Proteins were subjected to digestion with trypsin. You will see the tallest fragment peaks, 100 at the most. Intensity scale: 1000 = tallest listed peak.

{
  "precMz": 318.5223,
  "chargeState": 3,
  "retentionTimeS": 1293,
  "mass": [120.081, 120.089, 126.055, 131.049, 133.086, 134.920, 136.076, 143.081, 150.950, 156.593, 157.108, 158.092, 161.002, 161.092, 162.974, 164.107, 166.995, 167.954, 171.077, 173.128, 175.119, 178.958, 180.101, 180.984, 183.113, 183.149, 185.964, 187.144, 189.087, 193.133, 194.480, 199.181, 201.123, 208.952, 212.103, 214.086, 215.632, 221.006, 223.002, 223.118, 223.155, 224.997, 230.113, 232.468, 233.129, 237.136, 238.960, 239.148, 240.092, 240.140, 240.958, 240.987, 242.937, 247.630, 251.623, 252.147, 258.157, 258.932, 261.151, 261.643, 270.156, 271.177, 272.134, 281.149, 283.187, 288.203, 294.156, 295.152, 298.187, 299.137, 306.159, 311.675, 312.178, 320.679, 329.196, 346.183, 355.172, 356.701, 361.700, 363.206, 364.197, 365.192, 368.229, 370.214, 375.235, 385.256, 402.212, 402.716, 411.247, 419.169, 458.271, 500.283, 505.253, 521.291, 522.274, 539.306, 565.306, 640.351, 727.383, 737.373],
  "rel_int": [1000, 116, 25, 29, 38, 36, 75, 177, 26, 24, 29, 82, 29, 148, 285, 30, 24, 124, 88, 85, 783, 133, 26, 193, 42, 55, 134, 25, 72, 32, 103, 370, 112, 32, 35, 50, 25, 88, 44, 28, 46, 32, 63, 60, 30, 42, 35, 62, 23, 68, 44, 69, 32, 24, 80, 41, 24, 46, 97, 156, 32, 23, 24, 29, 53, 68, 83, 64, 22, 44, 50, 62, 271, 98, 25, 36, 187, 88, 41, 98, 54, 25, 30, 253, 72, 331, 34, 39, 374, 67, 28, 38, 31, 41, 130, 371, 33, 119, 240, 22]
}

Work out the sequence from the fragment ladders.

The uncharged mass of the precursor at m/z 318.5223 (3+) is 952.545 Da.

Beginning at water plus a proton (19.018), read the y ions from the C-terminus:
y1 175.119: +156.101 = R
y2 312.178: +137.059 = H
y3 411.247: +99.069 = V
y4 539.306: +128.059 = Q
y5 640.351: +101.045 = T
y6 727.383: +87.032 = S
What remains between the final y ion and the whole peptide (MH+)? 226.17 = tentatively L/I + L/I

These singly charged ions give only part of the sequence: {226.17}STQVHR.

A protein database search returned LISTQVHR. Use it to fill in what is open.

- LI: calculated 226.168, observed 226.17
Whole peptide: calculated 952.545 Da, measured 952.545.

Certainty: 0.99
Fragment annotation:
156.593 y_2++
157.108 y_1-H2O+
158.092 y_1-NH3+
175.119 y_1+
199.181 a_2+
261.643 y_4-NH3++
270.156 y_4++
295.152 y_2-NH3+
311.675 y_5-H2O++
312.178 y_2+
320.679 y_5++
364.197 y_6++
365.192 internal QVH
411.247 y_3+
521.291 y_4-H2O+
522.274 y_4-NH3+
539.306 y_4+
640.351 y_5+
727.383 y_6+